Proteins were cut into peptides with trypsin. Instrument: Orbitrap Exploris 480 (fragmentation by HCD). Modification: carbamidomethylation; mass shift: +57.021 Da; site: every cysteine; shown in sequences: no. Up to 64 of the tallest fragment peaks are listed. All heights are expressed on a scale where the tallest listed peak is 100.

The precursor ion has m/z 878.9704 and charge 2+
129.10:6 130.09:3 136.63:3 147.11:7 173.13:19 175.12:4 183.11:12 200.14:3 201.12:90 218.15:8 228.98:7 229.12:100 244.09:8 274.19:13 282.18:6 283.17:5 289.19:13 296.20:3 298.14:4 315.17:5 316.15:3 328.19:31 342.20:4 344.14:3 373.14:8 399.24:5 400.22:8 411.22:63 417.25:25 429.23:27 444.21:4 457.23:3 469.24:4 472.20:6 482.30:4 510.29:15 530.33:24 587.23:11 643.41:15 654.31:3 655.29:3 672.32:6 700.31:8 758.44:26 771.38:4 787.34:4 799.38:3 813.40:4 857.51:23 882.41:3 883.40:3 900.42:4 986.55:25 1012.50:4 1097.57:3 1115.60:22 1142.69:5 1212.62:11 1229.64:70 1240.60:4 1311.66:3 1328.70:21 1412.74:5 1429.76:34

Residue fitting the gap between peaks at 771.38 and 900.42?
The gap amounts to 129.04; the matching residue is glutamate (E) at residue mass 129.04.

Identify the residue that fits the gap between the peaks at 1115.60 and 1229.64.
It works out to 114.04, which fits asparagine (N) (residue mass 114.04).

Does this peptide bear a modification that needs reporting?
No reportable modification.

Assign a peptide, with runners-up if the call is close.
DLVTVNEEVDIIQAAK - 99%

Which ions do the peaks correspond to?
y(1)-H2O (129.10); y(1)-NH3 (130.09); y(1) (147.11); y(2)-H2O (200.14); a(2) (201.12); y(2) (218.15); b(2) (229.12); internal-NE (244.09); y(3) (289.19); internal-TVN (315.17); b(3) (328.19); internal-DII (342.20); internal-EVD (344.14); internal-NEE (373.14); y(4)-H2O (399.24); y(4)-NH3 (400.22); b(4)-H2O (411.22); y(4) (417.25); b(4) (429.23); internal-TVNE (444.21); internal-EVDI (457.23); internal-VNEE (472.20); b(5)-H2O (510.29); y(5) (530.33); y(6) (643.41); y(7) (758.44); b(7) (771.38); y(8) (857.51); b(8)-NH3 (883.40); b(8) (900.42); y(9) (986.55); y(10)-H2O (1097.57); y(10) (1115.60); y(11)-NH3 (1212.62); y(11) (1229.64); y(12) (1328.70); y(13)-NH3 (1412.74); y(13) (1429.76)

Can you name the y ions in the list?
y1, y2, y3, y4, y5, y6, y7, y8, y9, y10, y11, y12 and y13.

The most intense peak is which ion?
The peak at m/z 229.12 is assigned to b(2), which represents the first 2 residues (DL), charge 1+.

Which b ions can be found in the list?
b2, b3, b4, b7 and b8.